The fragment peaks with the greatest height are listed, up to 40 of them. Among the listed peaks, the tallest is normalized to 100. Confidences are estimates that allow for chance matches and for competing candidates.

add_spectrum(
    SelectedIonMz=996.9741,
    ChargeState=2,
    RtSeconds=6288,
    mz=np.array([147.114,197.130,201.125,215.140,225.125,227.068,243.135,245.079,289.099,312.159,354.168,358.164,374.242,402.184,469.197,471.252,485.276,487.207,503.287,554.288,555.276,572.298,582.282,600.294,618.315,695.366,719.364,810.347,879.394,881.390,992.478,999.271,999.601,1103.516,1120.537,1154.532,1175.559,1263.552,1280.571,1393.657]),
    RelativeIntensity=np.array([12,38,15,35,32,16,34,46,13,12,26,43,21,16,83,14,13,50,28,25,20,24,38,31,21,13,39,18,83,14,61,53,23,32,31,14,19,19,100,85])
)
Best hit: ELEDILC[Carbamidomethyl]QLC[Carbamidomethyl]TDENIK [very high]
Modifications: carbamidomethylation on C7 and carbamidomethylation on C10 | Molecular formula: C82H137N21O32S2 | Monoisotopic mass: 1991.9180 Da | Precursor mass error: +7.9 ppm | Intensity explained: 81% | Backbone bonds with an ion: 12 of 15 | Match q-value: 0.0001 | From protein: Uncharacterized protein (8035856, B7Q4P0) | Position in protein: 11-26 | Taxon: Ixodes scapularis | Residues whose order the peaks leave open: E1-L2, E3-D4, N14-I15
Peaks accounted for: 147.11 -> y1 +K; 374.24 -> y3 +NI; 503.29 -> y4 +E; 618.32 -> y5 +D; 719.36 -> y6 +T; 879.39 -> y7 +C[Carbamidomethyl]; 992.48 -> y8 +L; 1120.54 -> y9 +Q; 1280.57 -> y10 +C[Carbamidomethyl]; 1393.66 -> y11 +L; 243.14 -> b2 +EL; 487.21 -> b4 +ED; 600.29 -> b5 +I; 485.28 -> y4-H2O; 1103.52 -> y9-NH3; 1263.55 -> y10-NH3; 225.13 -> b2-H2O; 354.17 -> b3-H2O; 469.20 -> b4-H2O; 582.28 -> b5-H2O; 695.37 -> b6-H2O; 215.14 -> a2; 572.30 -> a5; 227.07 -> internal ED-H2O; 245.08 -> internal ED; 289.10 -> internal C[Carbamidomethyl]Q; 358.16 -> internal LED; 402.18 -> internal LC[Carbamidomethyl]Q; 471.25 -> internal LEDI

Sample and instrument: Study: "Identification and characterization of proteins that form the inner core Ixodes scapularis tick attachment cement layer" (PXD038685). The study covers Ixodes scapularis and Oryctolagus cuniculus. Sample conditions: extract: urea protein extract, trypsin digest. Enzymatic digestion was performed using trypsin. Instrument used: Q Exactive HF.